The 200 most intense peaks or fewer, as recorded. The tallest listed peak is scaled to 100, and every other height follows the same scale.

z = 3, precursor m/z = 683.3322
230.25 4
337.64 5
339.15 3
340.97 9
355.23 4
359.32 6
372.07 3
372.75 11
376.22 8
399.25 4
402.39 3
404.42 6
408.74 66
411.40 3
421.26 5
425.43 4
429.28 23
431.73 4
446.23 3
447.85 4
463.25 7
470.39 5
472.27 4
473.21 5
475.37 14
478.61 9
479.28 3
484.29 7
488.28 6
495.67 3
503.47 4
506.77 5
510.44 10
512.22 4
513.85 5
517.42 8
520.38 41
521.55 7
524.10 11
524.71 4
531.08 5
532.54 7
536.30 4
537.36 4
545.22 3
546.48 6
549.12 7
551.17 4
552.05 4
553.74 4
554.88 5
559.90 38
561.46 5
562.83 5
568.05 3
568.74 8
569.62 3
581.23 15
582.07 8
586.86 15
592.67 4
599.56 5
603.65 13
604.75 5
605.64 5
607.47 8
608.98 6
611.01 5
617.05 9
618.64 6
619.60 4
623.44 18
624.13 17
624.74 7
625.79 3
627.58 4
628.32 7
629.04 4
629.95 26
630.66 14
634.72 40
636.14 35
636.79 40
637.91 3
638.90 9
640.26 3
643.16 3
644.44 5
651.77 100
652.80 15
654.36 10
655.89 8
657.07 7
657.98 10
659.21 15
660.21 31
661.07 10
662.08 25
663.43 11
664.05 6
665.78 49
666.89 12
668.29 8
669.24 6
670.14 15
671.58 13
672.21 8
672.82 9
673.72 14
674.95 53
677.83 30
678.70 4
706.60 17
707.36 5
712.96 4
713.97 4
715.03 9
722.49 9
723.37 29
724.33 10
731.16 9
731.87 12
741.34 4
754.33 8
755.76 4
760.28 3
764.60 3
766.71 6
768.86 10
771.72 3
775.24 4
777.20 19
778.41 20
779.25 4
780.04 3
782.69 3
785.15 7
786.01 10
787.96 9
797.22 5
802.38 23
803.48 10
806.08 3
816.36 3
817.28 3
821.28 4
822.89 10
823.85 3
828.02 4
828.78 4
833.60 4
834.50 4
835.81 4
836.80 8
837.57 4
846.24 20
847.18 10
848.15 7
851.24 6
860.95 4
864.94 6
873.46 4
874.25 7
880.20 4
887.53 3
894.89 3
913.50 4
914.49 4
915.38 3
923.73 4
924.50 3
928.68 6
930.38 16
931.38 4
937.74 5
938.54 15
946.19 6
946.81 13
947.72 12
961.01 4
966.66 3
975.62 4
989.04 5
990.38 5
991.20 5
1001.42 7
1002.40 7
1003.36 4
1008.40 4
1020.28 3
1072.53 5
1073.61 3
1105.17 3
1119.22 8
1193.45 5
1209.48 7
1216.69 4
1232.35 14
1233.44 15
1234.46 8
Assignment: [TMT6plex]-ERGEDC[Carbamidomethyl]AAQAQQATQR [99%]
Modifications: a TMT 6/10/11-plex tag on the N-terminus and carbamidomethylation on C6; Monoisotopic mass: 2046.9704 Da; Precursor error: +2.1 ppm; Matched intensity: 14%; Protein match: Leucine zipper putative tumor suppressor 2 (Lzts2, Q91YU6); Position in protein: 369-384; Taxon: Mus musculus; Measured neutral mass: 2046.975 Da; Order not fixed by the main ion series: E1-D5, T14-R16
Matched peaks: 475.37 is y4; 802.38 is y7; 930.38 is y8; 1001.42 is y9; 1072.53 is y10; 617.05 is y11^2; 816.36 is b5; 408.74 is b5^2; 559.90 is b8^2; 624.13 is b9^2; 659.21 is b10^2; 723.37 is b11^2; 822.89 is b13^2; 803.48 is y7 13C; 931.38 is y8 13C; 1073.61 is y10 13C

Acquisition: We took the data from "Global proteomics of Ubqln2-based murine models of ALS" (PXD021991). Organisms in this study: Homo sapiens and Mus musculus. Sample details: material: hippocampus; tmt channels: Ubqln2 knockout and wild type littermates mixed; method: TMT10-plex SPS-MS3, Orbitrap Fusion; fraction: 4. Enzyme: trypsin. Fragmentation used: CID. Expect fragment mass errors of up to 0.5 m/z.